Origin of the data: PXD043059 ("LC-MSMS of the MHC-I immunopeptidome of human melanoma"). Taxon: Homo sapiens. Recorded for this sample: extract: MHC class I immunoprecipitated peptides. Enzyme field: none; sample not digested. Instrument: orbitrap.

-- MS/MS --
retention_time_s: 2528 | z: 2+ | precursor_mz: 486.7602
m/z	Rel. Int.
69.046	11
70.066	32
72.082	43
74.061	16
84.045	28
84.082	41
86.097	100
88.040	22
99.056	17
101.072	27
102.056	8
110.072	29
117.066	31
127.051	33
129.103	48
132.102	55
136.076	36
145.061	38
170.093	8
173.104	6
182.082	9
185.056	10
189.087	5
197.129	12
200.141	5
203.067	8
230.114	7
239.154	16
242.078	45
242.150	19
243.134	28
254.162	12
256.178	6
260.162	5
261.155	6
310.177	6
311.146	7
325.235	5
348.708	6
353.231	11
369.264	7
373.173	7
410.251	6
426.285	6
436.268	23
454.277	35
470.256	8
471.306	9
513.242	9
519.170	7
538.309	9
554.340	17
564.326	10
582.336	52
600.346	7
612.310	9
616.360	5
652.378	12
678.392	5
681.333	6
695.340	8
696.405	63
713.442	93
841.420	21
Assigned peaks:
m/z 132.102: y1 +L
m/z 260.162: y2 +Q
m/z 145.061: b2 +GS
m/z 513.242: b5 +DPR
m/z 612.310: b6 +V
m/z 841.420: b8 +TQ
m/z 242.150: y2-H2O
m/z 243.134: y2-NH3
m/z 696.405: y6-NH3
m/z 348.708: y6-NH3++
m/z 127.051: b2-H2O
m/z 242.078: b3-H2O
m/z 117.066: a2
m/z 185.056: internal SD-H2O
m/z 203.067: internal SD
m/z 230.114: internal TQ
m/z 254.162: internal PR
m/z 256.178: internal RV
m/z 353.231: internal PRV
m/z 454.277: internal PRVT
m/z 582.336: internal PRVTQ
m/z 70.066: imm. P
m/z 72.082: imm. V
m/z 74.061: imm. T
m/z 84.045: imm. Q-NH3
m/z 86.097: imm. L/I
m/z 88.040: imm. D
m/z 101.072: imm. Q
Peptide: GSDPRVTQL
Conf.: high
Other candidates: none found
Modifications: none; Precursor mass error: +2.3 ppm; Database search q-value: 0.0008; Protein: RILP-like protein 2 (RILPL2, Q969X0); Protein positions: 56-64; Species: Homo sapiens; Precursor neutral mass: 971.506 Da; Residues the ladder does not order: G1-S2, D3-R5